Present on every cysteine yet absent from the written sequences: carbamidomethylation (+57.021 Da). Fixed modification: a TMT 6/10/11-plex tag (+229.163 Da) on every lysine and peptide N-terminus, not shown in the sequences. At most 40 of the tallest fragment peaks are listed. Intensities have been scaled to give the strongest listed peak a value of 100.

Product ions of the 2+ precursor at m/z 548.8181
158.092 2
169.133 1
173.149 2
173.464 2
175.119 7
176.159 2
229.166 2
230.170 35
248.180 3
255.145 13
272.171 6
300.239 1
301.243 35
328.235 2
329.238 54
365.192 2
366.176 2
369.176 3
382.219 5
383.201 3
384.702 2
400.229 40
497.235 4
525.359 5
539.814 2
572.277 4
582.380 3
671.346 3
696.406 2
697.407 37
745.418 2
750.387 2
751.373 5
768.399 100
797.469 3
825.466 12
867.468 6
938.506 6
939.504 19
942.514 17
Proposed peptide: VPVGDQPR (confidence 99%)
PTMs: only the fixed ones; Calculated mass: 1095.6239 Da; Protein: Vacuolar protein sorting-associated protein 1 (CTHT_0061810, G0SFF0); Measured neutral mass: 1095.622 Da
Fragment assignments: 768.40 y7+, 329.24 b1+, 400.23 y3+, 697.41 b5+, 230.17 cleaved tag, 301.24 a1+, 255.15 y2-NH3+, 825.47 b6+, 175.12 y1+, 272.17 y2+, 751.37 y7-NH3+, 525.36 b3+, 382.22 y3-H2O+, 572.28 y5+, 497.24 internal PVGDQ, 383.20 y3-NH3+, 671.35 y6+, 369.18 internal PVGD, 797.47 a6+, 582.38 b4+, 384.70 y7++, 750.39 y7-H2O+, 158.09 y1-NH3+, 539.81 parent-H2O++

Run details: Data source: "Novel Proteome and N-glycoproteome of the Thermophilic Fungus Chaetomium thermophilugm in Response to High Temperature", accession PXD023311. Sample: Thermochaetoides thermophila. Sample details: strain: CGMCC 3.17990; material: mycelium; medium: CCM medium; time: 3 days growth; temperature: 30, 50 and 55 °C mixed in one TMT set; fraction: 1. Protease used: trypsin. The mass spectrometer used was Q Exactive Plus, with HCD as the fragmentation method.